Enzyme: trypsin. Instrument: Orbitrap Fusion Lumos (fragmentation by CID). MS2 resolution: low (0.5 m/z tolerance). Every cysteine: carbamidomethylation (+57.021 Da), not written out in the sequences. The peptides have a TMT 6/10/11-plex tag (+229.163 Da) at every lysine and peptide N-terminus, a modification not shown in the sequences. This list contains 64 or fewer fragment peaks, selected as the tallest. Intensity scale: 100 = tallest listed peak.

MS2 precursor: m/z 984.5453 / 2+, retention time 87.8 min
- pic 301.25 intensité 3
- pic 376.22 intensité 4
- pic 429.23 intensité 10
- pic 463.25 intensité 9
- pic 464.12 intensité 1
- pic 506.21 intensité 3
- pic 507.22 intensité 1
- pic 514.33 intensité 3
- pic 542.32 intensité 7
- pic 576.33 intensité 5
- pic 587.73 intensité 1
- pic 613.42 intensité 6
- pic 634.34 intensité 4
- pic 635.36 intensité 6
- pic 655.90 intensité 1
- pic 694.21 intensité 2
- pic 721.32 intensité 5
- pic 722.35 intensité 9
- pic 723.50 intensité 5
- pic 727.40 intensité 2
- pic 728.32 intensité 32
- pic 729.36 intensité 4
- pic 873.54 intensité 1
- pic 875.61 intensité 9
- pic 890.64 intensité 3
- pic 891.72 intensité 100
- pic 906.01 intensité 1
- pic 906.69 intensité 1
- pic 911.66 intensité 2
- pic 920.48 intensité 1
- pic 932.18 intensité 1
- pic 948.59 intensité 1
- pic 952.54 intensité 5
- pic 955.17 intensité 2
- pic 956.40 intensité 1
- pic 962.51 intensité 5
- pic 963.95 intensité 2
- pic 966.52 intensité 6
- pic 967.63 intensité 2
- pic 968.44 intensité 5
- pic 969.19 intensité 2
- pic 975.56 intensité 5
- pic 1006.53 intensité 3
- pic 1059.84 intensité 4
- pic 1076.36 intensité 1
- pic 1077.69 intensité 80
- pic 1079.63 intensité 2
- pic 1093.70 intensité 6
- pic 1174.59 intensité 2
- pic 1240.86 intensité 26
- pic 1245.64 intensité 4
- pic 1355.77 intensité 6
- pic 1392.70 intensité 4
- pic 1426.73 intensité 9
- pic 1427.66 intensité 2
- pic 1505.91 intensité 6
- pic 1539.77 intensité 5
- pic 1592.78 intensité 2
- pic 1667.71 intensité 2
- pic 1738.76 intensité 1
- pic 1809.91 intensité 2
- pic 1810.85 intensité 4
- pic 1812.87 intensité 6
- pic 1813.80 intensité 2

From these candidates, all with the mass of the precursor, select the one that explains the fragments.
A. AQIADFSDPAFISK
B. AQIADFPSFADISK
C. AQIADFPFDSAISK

The answer is A, AQIADFSDPAFISK.

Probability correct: 0.99
Matched peaks: 301.25 b(1); 376.22 y(1); 429.23 b(2); 463.25 y(2); 464.12 y(2) isotope; 514.33 a(3); 542.32 b(3); 576.33 y(3); 613.42 b(4); 728.32 b(5); 729.36 b(5) isotope; 875.61 b(6); 891.72 y(6); 962.51 b(7); 975.56 p-H2O²⁺; 1006.53 y(7); 1077.69 b(8); 1093.70 y(8); 1174.59 b(9); 1240.86 y(9); 1245.64 b(10); 1355.77 y(10); 1392.70 b(11); 1426.73 y(11); 1427.66 y(11) isotope; 1505.91 b(12); 1539.77 y(12); 1592.78 b(13)